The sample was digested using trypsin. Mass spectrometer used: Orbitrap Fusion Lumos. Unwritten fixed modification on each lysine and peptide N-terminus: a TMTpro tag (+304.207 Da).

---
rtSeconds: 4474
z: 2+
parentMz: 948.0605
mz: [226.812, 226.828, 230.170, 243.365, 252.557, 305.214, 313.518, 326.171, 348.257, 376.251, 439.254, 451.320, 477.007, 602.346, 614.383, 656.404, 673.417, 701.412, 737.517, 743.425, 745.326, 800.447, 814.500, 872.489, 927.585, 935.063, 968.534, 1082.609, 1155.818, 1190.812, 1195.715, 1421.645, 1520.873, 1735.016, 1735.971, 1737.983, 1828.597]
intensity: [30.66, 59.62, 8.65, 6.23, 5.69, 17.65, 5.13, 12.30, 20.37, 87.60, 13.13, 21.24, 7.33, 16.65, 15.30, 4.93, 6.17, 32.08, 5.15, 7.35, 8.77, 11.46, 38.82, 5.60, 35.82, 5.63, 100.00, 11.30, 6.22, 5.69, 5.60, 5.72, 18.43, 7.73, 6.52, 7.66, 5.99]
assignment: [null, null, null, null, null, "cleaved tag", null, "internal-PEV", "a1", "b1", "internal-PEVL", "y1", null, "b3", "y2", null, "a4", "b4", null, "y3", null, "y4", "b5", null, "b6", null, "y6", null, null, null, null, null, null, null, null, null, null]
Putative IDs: {"APEVLIPAGEYK": "99%"}
Chemical formula: C76[13C]14H145N15[15N]4O24; Precursor error: +0.2 ppm; Explained intensity: 65%; Bonds covered: 9 of 11; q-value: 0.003; Organism: Bdellovibrio bacteriovorus; Peptide ends: one end was not made by the enzyme; Stretches of unproven order: P2-E3, P7-A8